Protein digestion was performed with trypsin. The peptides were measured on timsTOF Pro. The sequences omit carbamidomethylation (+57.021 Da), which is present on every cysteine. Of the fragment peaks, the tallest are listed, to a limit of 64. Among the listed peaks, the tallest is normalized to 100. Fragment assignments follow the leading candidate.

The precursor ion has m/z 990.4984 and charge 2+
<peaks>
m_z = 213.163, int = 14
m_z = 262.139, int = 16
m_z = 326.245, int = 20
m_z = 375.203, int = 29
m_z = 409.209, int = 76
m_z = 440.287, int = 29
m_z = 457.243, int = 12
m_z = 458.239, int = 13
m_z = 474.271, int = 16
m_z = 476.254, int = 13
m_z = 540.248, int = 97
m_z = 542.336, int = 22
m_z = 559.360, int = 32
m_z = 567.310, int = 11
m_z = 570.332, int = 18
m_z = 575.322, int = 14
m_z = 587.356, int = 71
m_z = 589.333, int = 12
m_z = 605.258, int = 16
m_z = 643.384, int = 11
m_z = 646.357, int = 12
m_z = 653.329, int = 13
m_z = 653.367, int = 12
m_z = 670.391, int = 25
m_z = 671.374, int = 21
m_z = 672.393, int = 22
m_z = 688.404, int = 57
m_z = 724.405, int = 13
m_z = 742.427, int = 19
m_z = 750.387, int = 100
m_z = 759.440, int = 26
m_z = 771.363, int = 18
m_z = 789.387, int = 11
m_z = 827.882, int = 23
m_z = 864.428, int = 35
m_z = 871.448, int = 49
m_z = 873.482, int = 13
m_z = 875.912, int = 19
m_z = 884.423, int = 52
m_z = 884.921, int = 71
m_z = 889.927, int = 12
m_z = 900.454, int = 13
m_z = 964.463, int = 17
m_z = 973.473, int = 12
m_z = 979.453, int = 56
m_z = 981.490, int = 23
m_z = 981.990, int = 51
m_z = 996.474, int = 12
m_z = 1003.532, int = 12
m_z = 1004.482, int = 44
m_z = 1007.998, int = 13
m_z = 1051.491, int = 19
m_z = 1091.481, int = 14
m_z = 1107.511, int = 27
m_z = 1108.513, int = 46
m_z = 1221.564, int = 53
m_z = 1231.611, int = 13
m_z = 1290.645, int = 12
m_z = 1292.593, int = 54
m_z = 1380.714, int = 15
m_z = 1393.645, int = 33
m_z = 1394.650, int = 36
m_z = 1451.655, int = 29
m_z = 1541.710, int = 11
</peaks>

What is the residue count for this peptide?
Residues: 17.

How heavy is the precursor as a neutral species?
First m/z − 1.00728, then × 2: 1978.982 Da.

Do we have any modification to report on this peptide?
No, there is none to report.

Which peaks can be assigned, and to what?
262.139 is y2 +DK; 409.209 is y3 +F; 540.248 is y4 +M; 653.329 is y5 +I; 750.387 is y6 +P; 864.428 is y7 +N; 979.453 is y8 +D; 1107.511 is y9 +Q; 1221.564 is y10 +N; 1292.593 is y11 +A; 1393.645 is y12 +T; 827.882 is y14 2+ +NF; 884.423 is y15 2+ +L; 213.163 is b2 +LV; 326.245 is b3 +L; 440.287 is b4 +N; 587.356 is b5 +F; 688.404 is b6 +T; 759.440 is b7 +A; 873.482 is b8 +N; 875.912 is y15-NH3 2+; 570.332 is b5-NH3; 670.391 is b6-H2O; 671.374 is b6-NH3; 559.360 is a5; 981.490 is prec-H2O 2+; 981.990 is prec-NH3 2+; 375.203 is LNF internal; 474.271 is VLNF internal; 476.254 is LNFT internal; 884.921 is y15 2+ isotope; 1394.650 is y12 isotope

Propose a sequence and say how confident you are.
LVLNFTANQDNPIMFDK (99%)

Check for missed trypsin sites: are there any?
There are none.

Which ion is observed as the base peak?
That peak, m/z 750.387, is y6: the last 6 residues (PIMFDK), charge 1+.